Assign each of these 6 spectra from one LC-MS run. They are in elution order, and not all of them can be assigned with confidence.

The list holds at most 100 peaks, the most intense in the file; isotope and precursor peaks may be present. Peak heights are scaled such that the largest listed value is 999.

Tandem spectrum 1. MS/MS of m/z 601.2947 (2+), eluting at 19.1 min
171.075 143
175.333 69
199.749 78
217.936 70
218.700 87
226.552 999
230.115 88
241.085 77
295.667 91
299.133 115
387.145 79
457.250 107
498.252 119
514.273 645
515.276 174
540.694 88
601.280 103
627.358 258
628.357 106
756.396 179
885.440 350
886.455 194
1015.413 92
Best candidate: STQEEIGGPGAR
Estimated confidence: very likely, 90%
Peak assignments: y5 = 457.250, y6 = 514.273, y7 = 627.358, y8 = 756.396, y9 = 885.440, y10-H2O++ = 498.252, b2-H2O = 171.075, b3-H2O = 299.133, int TQ = 230.115, y6 isotope = 515.276, y7 isotope = 628.357

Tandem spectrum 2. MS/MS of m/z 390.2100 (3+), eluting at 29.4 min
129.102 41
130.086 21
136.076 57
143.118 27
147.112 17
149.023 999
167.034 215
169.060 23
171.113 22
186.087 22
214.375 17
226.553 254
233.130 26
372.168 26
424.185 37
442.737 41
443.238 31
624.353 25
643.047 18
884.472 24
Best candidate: VANPYYWKK
Estimated confidence: very likely, 90%
Peak assignments: y1 = 147.112, y4 = 624.353, y6 = 884.472, y6++ = 442.737, b2 = 171.113, y1-H2O = 129.102, y1-NH3 = 130.086, a2 = 143.118, imm(Y) = 136.076, y6++ isotope = 443.238

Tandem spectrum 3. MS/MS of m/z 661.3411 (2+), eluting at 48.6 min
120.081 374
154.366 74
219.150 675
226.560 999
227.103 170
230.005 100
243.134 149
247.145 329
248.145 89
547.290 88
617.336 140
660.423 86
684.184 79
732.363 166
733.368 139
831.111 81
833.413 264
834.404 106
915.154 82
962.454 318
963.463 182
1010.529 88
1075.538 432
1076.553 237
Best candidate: FVIETN[+0.9840]AGNTVR
Estimated confidence: likely, 80%
Could also be: FVIETNAGN[+0.9840]TVR - long shot, 10%
The peaks do not settle the modification site.
Peak assignments (first sequence): y6 = 617.336, y7 = 732.363, y9 = 962.454, y10 = 1075.538, b2 = 247.145, a2 = 219.150, int IE = 243.134, imm(F) = 120.081, y7 isotope = 733.368, y9 isotope = 963.463

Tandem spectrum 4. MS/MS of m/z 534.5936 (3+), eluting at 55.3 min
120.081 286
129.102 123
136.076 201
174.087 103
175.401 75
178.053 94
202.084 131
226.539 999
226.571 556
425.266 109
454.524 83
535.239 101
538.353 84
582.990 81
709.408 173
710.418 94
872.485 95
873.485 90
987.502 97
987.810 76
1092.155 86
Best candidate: NSDLANDYGNLLHR
Estimated confidence: very likely, 90%
Peak assignments: y3 = 425.266, y4 = 538.353, y6 = 709.408, y7 = 872.485, y8 = 987.502, b2 = 202.084, a2 = 174.087, imm(Y) = 136.076, y6 isotope = 710.418, y7 isotope = 873.485

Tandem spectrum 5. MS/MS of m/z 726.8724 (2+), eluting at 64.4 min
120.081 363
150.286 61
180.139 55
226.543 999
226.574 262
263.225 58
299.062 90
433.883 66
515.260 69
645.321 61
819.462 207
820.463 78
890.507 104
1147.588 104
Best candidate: ASFGAEAPLYEAVK
Estimated confidence: toss-up, 60%
Could also be: other - toss-up, 40%
Peak assignments: y7 = 819.462, y8 = 890.507, y11 = 1147.588, imm(F) = 120.081, y7 isotope = 820.463

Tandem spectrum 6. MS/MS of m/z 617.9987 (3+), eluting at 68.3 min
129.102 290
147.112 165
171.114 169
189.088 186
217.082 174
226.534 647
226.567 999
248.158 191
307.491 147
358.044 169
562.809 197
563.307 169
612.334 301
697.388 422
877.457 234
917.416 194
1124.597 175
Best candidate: ESIEAVVNDHGLLQVTK
Estimated confidence: very likely, 90%
Peak assignments: y1 = 147.112, y2 = 248.158, y10 = 1124.597, y10++ = 562.809, y11++ = 612.334, y13++ = 697.388, b2 = 217.082, y1-H2O = 129.102, a2 = 189.088, y10++ isotope = 563.307

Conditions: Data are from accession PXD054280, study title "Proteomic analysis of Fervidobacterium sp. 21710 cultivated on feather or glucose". Recorded for this sample: organism: Fervidobacterium sp; strain: DSM 21710; genome: CP126500. The sample was digested using trypsin. Recorded on Orbitrap Exploris 480.